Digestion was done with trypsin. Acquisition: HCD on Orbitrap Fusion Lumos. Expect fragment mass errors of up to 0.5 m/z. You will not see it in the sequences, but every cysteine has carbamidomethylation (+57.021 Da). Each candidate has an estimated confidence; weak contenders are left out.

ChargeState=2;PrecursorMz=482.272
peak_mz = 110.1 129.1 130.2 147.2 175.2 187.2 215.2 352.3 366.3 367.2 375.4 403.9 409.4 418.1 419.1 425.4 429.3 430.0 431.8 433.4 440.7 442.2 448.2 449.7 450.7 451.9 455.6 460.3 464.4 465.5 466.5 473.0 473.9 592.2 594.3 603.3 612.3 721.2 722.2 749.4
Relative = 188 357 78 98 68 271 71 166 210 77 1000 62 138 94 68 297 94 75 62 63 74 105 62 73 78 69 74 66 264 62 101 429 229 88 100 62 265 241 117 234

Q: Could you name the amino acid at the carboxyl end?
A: Lysine, written K.

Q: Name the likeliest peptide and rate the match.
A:
  TIHGLASHK (prob. 0.99)

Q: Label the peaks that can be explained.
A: {"immonium H": 110.1, "y1-H2O": 129.1, "y1": 147.2, "a2": 187.2, "b2": 215.2, "b3": 352.3, "y7^2+": 375.4, "b4 or b8^2+": 409.4, "y8^2+": 431.8, "y4": 442.2, "precursor-H2O^2+": 473.0, "y6-H2O": 594.3, "y6": 612.3, "y7": 749.4}

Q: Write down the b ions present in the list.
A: b2 and b3.

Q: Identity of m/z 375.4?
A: m/z 375.4 is y7^2+: the last 7 residues (HGLASHK), charge 2+.

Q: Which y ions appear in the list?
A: y1, y4, y6, y7 and y8.

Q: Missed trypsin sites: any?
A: No.